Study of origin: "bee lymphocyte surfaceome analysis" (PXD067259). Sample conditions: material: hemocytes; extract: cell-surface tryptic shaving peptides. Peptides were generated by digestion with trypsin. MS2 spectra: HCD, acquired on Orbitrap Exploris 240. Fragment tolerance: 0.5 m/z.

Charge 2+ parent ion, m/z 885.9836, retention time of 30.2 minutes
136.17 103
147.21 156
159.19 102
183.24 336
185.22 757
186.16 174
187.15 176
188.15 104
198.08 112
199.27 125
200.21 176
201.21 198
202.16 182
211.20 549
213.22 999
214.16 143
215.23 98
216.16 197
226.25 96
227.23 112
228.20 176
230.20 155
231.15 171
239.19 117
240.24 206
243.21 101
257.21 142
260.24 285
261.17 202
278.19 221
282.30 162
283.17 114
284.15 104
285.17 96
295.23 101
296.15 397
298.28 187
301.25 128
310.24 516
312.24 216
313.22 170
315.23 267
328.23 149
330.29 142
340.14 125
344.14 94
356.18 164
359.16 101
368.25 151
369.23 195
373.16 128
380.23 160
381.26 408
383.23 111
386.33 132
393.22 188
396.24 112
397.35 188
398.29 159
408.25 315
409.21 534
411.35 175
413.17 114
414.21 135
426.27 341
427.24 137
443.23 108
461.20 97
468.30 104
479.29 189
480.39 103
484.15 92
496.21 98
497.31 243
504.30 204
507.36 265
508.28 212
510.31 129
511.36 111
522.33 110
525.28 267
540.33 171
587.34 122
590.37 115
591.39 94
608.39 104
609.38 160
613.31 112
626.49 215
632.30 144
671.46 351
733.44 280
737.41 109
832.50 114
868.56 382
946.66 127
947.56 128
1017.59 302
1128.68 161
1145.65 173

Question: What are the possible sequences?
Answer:
1. IVVSNLQANVTQEDIK (99%)

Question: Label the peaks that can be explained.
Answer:
213.22: b2
185.22: a2
381.26: b4-H2O
1017.59: y9
260.24: y2
733.44: y6
312.24: b3
626.49: b6
504.30: y4
1145.65: y10
609.38: b6-NH3
147.21: y1
632.30: y5
946.66: y8
832.50: y7
737.41: b7-NH3
608.39: b6-H2O
243.21: y2-NH3

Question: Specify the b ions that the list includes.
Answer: b2, b3 and b6.

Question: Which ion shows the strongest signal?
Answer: mz=213.22; ion=b2; description=the first 2 residues (IV), charge 1+